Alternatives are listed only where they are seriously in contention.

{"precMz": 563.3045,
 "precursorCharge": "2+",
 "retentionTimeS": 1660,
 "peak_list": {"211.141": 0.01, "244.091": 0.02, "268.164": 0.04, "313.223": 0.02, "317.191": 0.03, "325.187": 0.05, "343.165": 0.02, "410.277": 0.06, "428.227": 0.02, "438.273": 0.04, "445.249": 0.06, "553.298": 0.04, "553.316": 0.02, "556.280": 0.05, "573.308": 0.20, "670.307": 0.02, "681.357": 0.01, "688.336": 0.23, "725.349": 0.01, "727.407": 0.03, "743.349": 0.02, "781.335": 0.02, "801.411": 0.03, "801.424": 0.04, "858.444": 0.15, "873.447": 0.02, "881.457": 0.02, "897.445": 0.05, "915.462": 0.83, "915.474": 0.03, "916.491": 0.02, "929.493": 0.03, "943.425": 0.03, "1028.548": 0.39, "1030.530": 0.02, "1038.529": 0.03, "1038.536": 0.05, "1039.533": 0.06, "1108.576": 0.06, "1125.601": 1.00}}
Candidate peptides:
#1 PLGGLDQQAAR, 99%
Formula: C47H80N16O16; Calculated monoisotopic mass: 1124.5938 Da; Precursor error: +0.6 ppm; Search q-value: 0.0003; Source protein: 2-oxoacid ferredoxin oxidoreductase Vor (vor, A0A0H3CCR2); Residues: 56-66; Taxon: Caulobacter vibrioides; Termini: one end was not made by the enzyme
Annotated peaks: 211.141 b2, 244.091 int. DQ, 268.164 b3, 317.191 y3, 325.187 b4, 410.277 a5, 428.227 y4-NH3, 438.273 b5, 445.249 y4, 553.298 b6, 556.280 y5-NH3, 573.308 y5, 681.357 b7, 688.336 y6, 801.424 y7, 858.444 y8, 897.445 y9-H2O, 915.462 y9, 1028.548 y10, 1125.601 precursor

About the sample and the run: The sample derives from Caulobacter vibrioides NA1000. enzyme=trypsin. What were the spectra measured on? timsTOF Pro.